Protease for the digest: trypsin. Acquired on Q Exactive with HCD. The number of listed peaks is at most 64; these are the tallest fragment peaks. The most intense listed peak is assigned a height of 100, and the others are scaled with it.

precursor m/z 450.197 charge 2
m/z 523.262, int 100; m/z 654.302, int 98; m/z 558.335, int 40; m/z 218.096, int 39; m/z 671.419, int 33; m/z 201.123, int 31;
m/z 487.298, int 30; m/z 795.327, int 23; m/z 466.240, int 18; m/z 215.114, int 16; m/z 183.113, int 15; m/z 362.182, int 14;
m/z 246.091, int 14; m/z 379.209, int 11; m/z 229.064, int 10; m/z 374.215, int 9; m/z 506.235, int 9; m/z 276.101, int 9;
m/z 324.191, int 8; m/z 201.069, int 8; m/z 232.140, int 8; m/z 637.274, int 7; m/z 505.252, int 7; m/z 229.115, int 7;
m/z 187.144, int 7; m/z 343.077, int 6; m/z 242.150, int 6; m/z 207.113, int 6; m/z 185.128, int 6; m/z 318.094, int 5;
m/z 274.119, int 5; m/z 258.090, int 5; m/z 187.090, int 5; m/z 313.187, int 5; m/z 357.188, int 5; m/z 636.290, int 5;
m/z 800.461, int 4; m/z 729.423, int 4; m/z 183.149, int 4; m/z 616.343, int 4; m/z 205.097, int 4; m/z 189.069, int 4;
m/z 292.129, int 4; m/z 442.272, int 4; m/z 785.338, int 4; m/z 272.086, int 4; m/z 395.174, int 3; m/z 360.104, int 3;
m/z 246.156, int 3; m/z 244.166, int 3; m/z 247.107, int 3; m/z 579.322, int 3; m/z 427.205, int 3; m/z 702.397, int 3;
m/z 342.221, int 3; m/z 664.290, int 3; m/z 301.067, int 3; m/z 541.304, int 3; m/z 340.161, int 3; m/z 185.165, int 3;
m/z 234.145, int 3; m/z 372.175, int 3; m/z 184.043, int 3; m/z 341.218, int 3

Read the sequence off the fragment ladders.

Precursor record: m/z 450.197 | charge 2+ | neutral mass 898.379 Da.

y ions, from the C-terminus, starting at water plus a proton (19.018):
y2 232.140: +213.122 = a mass that would fit G + R, or N + V
y3 379.209: +147.069 = F
y4 466.240: +87.031 = S
y5 523.262: +57.022 = G
y6 654.302: +131.040 = M
y7 785.338: +131.036 = M
Step from the final y ion to the whole peptide (MH+): 114.05 = N

Combined: NMMGSF[gap 213.122]. These steps give only the mass of each gap.

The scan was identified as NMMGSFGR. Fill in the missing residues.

Gap 213.122 -> GR (213.123)
The peptide's calculated mass is 898.379 Da.

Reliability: firm, 99%
Annotation: 523.262 is y5, 654.302 is y6, 218.096 is a2, 466.240 is y4, 215.114 is y2-NH3, 362.182 is y3-NH3, 246.091 is b2, 379.209 is y3, 229.064 is b2-NH3, 506.235 is y5-NH3, 276.101 is internal-MGS, 232.140 is y2, 637.274 is y6-NH3, 505.252 is y5-H2O, 274.119 is internal-GSF-H2O, 258.090 is internal-MGS-H2O, 636.290 is y6-H2O, 205.097 is internal-FG, 189.069 is internal-MG, 292.129 is internal-GSF, 785.338 is y7, 360.104 is b3-NH3
Probably mixed in: EVLALQAR [z=2] - 246.156 is y2, 374.215 is y3, 487.298 is y4, 558.335 is y5, 671.419 is y6